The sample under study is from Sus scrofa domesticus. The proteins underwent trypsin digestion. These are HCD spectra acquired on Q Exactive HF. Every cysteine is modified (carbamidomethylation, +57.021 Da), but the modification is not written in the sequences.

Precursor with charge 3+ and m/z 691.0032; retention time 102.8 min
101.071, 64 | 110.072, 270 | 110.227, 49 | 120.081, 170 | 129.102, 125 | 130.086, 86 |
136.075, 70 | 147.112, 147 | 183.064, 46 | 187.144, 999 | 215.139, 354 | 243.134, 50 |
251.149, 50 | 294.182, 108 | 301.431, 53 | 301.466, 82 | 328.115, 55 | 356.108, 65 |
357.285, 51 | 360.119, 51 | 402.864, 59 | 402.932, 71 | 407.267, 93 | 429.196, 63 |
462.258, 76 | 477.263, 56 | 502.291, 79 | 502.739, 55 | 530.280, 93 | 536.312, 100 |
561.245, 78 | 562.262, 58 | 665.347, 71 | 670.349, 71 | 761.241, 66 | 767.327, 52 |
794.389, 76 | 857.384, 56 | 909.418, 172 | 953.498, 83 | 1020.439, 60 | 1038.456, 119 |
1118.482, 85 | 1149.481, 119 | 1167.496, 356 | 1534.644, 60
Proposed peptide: LAAHHPDDFNPSVHASLDK (prob. 0.90)
Molecular formula: C91H135N27O29
Calculated mass: 2069.9919 Da
Error: -2.0 ppm
Share of listed intensity explained: 25%
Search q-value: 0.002
Measured neutral mass: 2069.988 Da
Residues whose order the peaks leave open: L1-H5, P6-D8, F9-N10, P11-V13, H14-A15, S16-D18
Peak annotations:
101.071, 64 unknown | 110.072, 270 imm. H | 110.227, 49 unknown | 120.081, 170 imm. F | 129.102, 125 y(1)-H2O | 130.086, 86 y(1)-NH3 |
136.075, 70 unknown | 147.112, 147 y(1) | 183.064, 46 unknown | 187.144, 999 unknown | 215.139, 354 unknown | 243.134, 50 unknown |
251.149, 50 unknown | 294.182, 108 unknown | 301.431, 53 unknown | 301.466, 82 unknown | 328.115, 55 unknown | 356.108, 65 unknown |
357.285, 51 unknown | 360.119, 51 unknown | 402.864, 59 unknown | 402.932, 71 unknown | 407.267, 93 unknown | 429.196, 63 b(8)^2 |
462.258, 76 y(4) | 477.263, 56 unknown | 502.291, 79 unknown | 502.739, 55 unknown | 530.280, 93 b(5) | 536.312, 100 unknown |
561.245, 78 unknown | 562.262, 58 unknown | 665.347, 71 unknown | 670.349, 71 y(6) | 761.241, 66 unknown | 767.327, 52 unknown |
794.389, 76 unknown | 857.384, 56 b(8) | 909.418, 172 unknown | 953.498, 83 y(9) | 1020.439, 60 unknown | 1038.456, 119 unknown |
1118.482, 85 b(10) | 1149.481, 119 unknown | 1167.496, 356 unknown | 1534.644, 60 unknown